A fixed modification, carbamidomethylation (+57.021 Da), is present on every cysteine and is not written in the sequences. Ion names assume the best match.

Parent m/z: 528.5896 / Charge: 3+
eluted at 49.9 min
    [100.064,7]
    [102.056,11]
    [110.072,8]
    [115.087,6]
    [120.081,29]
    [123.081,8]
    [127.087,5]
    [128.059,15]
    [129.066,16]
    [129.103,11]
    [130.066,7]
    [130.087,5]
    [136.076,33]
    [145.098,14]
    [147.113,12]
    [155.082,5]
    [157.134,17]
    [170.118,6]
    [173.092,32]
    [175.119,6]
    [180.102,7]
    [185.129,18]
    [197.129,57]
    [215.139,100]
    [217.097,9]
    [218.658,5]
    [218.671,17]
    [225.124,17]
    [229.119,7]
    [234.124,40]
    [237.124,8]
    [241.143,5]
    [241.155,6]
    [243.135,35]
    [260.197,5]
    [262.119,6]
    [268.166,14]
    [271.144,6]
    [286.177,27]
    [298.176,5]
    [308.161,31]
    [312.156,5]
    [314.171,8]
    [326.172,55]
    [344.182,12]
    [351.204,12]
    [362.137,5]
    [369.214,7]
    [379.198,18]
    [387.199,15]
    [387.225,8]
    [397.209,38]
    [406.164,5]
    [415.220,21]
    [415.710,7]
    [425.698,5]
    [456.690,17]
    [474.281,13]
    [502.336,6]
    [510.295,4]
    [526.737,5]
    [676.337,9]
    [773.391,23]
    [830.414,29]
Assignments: y1 at 175.12, y3 at 474.28, y5 at 676.34, y6 at 773.39, y6++ at 387.20, y7 at 830.41, y7++ at 415.71, b2 at 262.12, a2 at 234.12, imm F at 120.08, imm Y at 136.08
Possible peptides:
1. NFLDTYGPSDK(gg)GR: high, 99%
Calculated mass: 1582.7376 Da
Intensity explained: 21%
Cleavages seen: 6 of 12
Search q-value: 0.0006
Protein: Transmembrane protein 131-like (TMEM131L, A2VDJ0)
Protein's organism: Homo sapiens
Neutral mass: 1582.747 Da
Residues the ladder does not order: N1-F2, L3-Y6, S9-D10, K11-G12

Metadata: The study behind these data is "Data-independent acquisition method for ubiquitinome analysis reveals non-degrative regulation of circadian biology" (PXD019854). Species sampled: Homo sapiens. Conditions of this sample: strain: U2OS; material: cells; treatment: MG132 (proteasome inhibitor); dose: 10 µM; time: 4 h; medium: DMEM with 10% fetal bovine serum; extract: diGly (K-ε-GG) antibody enrichment; fraction: pool P1. The digestion used trypsin. The instrument was Q Exactive, and the fragmentation method was HCD.